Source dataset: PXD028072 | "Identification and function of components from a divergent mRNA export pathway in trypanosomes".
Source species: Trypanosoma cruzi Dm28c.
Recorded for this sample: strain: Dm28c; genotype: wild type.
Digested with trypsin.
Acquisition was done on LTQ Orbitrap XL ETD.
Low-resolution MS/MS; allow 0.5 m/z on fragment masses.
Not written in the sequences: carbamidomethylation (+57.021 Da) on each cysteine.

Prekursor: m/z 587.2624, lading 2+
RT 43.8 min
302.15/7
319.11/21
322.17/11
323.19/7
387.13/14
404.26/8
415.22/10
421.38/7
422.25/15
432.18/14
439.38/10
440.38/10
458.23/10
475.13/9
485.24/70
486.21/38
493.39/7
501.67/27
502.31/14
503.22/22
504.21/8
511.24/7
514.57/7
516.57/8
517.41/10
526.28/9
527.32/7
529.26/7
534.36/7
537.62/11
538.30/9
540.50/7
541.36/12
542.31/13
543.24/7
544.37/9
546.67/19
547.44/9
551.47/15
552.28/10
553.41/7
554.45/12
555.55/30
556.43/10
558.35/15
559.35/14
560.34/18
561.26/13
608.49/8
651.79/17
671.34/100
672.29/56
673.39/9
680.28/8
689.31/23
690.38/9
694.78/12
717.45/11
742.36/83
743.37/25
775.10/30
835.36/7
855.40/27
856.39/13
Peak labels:
671.34  y4
742.36  y5
485.24  y3
672.29  y4 M+1
855.40  y6
743.37  y5 M+1
689.31  b6
503.22  b5
319.11  b3
432.18  b4
856.39  y6 M+1
322.17  y2
415.22  b4-NH3
690.38  b6 M+1
504.21  b5 M+1
835.36  b7-NH3
302.15  b3-NH3
Possible peptides: {"GNM[Oxidation]LAWYM[Oxidation]R": "confident, 99%"}
PTMs: oxidation on M3 and oxidation on M8; Theoretical neutral mass: 1172.5107 Da; Mass error: -0.4 ppm; Share of listed intensity explained: 47%; Protein: Uncharacterized protein (TCDM_10537, V5D2Y5); Taxon: Trypanosoma cruzi; Neutral mass: 1172.510 Da; Order taken from the database: G1-M3, M8-R9